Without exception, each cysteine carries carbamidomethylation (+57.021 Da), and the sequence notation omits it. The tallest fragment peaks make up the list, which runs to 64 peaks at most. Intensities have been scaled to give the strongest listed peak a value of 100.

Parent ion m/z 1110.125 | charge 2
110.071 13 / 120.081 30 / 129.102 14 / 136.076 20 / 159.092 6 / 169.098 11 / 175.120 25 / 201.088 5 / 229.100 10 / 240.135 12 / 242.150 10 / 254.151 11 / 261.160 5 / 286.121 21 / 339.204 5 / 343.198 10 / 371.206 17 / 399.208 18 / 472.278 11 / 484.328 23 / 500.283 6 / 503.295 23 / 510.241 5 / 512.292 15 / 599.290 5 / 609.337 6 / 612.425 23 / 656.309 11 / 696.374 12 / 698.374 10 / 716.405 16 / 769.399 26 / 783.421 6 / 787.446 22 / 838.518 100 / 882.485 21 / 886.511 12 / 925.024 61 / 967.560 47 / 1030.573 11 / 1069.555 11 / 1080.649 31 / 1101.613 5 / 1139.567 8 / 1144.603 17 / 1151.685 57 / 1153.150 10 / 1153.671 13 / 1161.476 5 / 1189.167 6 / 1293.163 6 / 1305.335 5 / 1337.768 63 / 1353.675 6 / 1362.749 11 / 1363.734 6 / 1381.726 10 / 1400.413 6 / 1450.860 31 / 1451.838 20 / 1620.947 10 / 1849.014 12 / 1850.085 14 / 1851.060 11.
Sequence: AGLEPMGLLWALEPEKPLVR (confident, 99%)
Calculated mass: 2218.2184 Da; Explained intensity: 60%; Neutral mass: 2218.235 Da
Interpreted peaks: 159.092 [immonium W]; 175.120 [y1]; 229.100 [int(PM)]; 242.150 [b3]; 286.121 [int(PMG)]; 399.208 [int(PMGL)]; 484.328 [y4]; 512.292 [int(PMGLL)]; 599.290 [b6]; 612.425 [y5]; 656.309 [b7]; 698.374 [int(PMGLLW)]; 769.399 [b8]; 838.518 [y7]; 882.485 [b9]; 925.024 [y16(2+)]; 967.560 [y8]; 1080.649 [y9]; 1101.613 [precursor-NH3(2+)]; 1151.685 [y10]; 1337.768 [y11]; 1363.734 [b13-H2O]; 1381.726 [b13]; 1450.860 [y12]; 1620.947 [y14]; 1849.014 [y16]

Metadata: Source organism: Homo sapiens. Fragment ions were generated by HCD.